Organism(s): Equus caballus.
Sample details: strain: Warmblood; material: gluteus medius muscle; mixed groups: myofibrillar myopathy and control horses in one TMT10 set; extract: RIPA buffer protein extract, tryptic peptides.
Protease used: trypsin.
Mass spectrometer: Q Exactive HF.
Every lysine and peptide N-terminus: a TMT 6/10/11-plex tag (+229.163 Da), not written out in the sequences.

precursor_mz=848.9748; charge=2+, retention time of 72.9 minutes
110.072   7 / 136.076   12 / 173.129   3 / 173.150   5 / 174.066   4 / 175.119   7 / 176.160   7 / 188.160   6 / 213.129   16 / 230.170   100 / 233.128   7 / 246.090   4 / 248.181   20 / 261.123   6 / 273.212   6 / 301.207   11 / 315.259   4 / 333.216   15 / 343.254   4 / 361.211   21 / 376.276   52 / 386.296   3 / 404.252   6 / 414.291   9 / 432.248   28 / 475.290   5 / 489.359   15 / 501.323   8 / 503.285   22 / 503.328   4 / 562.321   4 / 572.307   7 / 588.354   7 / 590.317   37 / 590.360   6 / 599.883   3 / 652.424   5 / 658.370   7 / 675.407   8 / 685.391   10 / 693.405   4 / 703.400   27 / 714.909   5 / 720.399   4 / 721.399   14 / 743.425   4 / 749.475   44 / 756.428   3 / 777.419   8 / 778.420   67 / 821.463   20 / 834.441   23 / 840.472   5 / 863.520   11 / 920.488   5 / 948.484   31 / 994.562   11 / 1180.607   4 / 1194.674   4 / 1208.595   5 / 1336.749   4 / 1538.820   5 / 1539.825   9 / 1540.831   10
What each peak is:
- 376.276: y1 +K
- 489.359: y2 +I
- 652.424: y3 +Y
- 749.475: y4 +P
- 863.520: y5 +N
- 994.562: y6 +M
- 1194.674: y8 +SI
- 1336.749: y10 +AA
- 361.211: b1 +M
- 432.248: b2 +A
- 503.285: b3 +A
- 590.317: b4 +S
- 703.400: b5 +I
- 834.441: b6 +M
- 948.484: b7 +N
- 1208.595: b9 +PY
- 572.307: b4-H2O
- 685.391: b5-H2O
- 333.216: a1
- 404.252: a2
- 475.290: a3
- 562.321: a4
- 675.407: a5
- 920.488: a7
- 1180.607: a9
- 840.472: p-NH3++
- 233.128: PY-CO internal
- 246.090: MN internal
- 261.123: PY internal
- 136.076: immonium Y
- 230.170: intact tag
Suggested sequence: MAASIMNPYIK
Estimated confidence: very high, 99%
Modifications: only the fixed ones
Chemical formula: C71[13C]8H131N15[15N]2O19S2
Precursor error: -6.3 ppm
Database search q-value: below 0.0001
Observed mass: 1695.935 Da